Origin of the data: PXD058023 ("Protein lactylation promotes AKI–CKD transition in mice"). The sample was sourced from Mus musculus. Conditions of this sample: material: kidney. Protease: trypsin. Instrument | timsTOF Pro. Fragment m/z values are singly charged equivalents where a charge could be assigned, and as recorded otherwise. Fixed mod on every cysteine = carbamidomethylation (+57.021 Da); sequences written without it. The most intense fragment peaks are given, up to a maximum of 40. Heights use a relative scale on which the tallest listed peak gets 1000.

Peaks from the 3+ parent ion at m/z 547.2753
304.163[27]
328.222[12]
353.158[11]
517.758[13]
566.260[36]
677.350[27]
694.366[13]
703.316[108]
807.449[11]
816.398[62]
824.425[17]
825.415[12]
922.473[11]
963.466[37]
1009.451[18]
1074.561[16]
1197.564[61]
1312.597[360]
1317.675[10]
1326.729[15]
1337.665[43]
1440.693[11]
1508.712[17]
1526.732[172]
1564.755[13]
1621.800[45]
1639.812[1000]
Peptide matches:
1) LK(+86.04)DYAFIHFDER (good, 85%)
Chemical formula: C77H110N18O22
Precursor mass error: -0.1 ppm
Species: Mus musculus
Neutral mass: 1638.804 Da
Fragment ions: y2 +ER 304.163; y4 +FD 566.260; y5 +H 703.316; y6 +I 816.398; y7 +F 963.466; y8++ +A 517.758; y9 +Y 1197.564; y10 +D 1312.597; y11 +K(+86.04) 1526.732; b2 +LK(+86.04) 328.222; b5 +DYA 677.350; b6 +F 824.425; b8 +IH 1074.561; y11-H2O 1508.712; precursor 1639.812